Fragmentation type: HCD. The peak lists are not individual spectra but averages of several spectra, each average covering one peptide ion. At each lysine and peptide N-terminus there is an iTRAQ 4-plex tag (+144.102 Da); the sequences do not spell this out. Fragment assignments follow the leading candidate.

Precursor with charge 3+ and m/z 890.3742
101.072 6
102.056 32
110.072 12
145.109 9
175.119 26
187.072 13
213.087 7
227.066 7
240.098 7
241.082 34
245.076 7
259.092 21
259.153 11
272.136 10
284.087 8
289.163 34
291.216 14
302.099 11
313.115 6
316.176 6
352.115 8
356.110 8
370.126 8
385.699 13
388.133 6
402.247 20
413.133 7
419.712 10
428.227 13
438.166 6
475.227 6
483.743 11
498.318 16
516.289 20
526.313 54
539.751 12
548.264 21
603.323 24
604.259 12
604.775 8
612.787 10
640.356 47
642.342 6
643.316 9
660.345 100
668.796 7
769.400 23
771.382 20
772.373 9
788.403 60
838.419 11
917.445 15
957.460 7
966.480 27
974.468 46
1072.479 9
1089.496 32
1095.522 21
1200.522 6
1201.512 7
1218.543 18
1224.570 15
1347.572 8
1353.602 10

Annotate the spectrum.
* 175.119 = y1
* 289.163 = y2
* 402.247 = y3
* 516.289 = y4
* 603.323 = y5
* 660.345 = y6
* 788.403 = y7
* 917.445 = y8
* 974.468 = y9
* 1089.496 = y10
* 1218.543 = y11
* 1347.572 = y12
* 259.153 = b1
* 316.176 = b2
* 526.313 = b4
* 640.356 = b5
* 769.400 = b6
* 272.136 = y2-NH3
* 643.316 = y6-NH3
* 771.382 = y7-NH3
* 385.699 = y7-H2O^2+
* 1072.479 = y10-NH3
* 1200.522 = y11-H2O
* 1201.512 = y11-NH3
* 838.419 = b7-H3PO4
* 966.480 = b8-H3PO4
* 1095.522 = b9-H3PO4
* 1224.570 = b10-H3PO4
* 1353.602 = b11-H3PO4
* 498.318 = a4
* 187.072 = int(GE)
* 227.066 = int(ED-H2O)
* 241.082 = int(EE-H2O)
* 245.076 = int(ED)
* 259.092 = int(EE)
* 284.087 = int(EDG-H2O)
* 302.099 = int(EDG)
* 370.126 = int(EEE-H2O)
* 388.133 = int(EEE)
* 101.072 = immonium Q
* 102.056 = immonium E
* 145.109 = cleaved tag
* 772.373 = y7-NH3 isotope

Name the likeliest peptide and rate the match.
- NGPLNES[Phospho]QEEEEDGEQGSNLNR (confidence 99%)

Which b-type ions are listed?
b1, b2, b4, b5 and b6.

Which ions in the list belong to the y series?
y1, y2, y3, y4, y5, y6, y7, y8, y9, y10, y11 and y12.

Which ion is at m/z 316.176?
Assignment for m/z 316.176: b2, i.e. the first 2 residues (NG), charge 1+.